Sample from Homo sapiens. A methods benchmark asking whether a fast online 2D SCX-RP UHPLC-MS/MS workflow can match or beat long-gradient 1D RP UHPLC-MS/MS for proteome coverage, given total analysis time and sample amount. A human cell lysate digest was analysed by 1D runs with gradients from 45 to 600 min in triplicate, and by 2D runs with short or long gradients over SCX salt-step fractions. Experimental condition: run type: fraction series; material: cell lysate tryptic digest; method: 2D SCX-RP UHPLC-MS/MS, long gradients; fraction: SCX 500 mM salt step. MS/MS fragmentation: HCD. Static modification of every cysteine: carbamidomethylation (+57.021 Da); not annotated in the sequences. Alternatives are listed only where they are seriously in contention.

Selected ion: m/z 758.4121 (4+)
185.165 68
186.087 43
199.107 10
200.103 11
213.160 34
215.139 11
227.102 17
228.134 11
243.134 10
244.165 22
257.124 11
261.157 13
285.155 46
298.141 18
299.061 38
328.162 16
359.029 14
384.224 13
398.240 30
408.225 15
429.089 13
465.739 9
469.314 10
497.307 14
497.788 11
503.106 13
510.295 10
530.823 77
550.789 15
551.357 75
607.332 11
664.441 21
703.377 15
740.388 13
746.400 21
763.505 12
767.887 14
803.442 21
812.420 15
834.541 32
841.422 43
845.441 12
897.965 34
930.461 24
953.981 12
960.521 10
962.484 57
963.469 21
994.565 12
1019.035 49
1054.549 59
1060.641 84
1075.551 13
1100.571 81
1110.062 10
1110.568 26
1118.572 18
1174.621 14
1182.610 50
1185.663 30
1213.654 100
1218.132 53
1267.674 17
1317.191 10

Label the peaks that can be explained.
185.165 = a2, 200.103 = internal AGA, 213.160 = b2, 228.134 = internal VAG, 257.124 = internal GAQ, 261.157 = y2, 285.155 = internal VGQ, 328.162 = internal AGAQ, 384.224 = internal VGQV, 398.240 = b4, 408.225 = y3, 469.314 = a5, 497.307 = b5, 703.377 = y13(2+), 767.887 = y14(2+), 803.442 = y7, 812.420 = y23(3+), 841.422 = y15(2+), 845.441 = y24(3+), 897.965 = y16(2+), 953.981 = y17-NH3(2+), 962.484 = y17(2+), 994.565 = b11, 1019.035 = y18(2+), 1054.549 = y19(2+), 1110.062 = y20-NH3(2+), 1118.572 = y20(2+), 1182.610 = y22(2+), 1218.132 = y23(2+), 1267.674 = y24(2+), 1317.191 = y25(2+)

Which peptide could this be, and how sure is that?
- LVGQVVAGAQALQ[Deamidated]LFESHAGHLGPQLFNK (confidence 99%)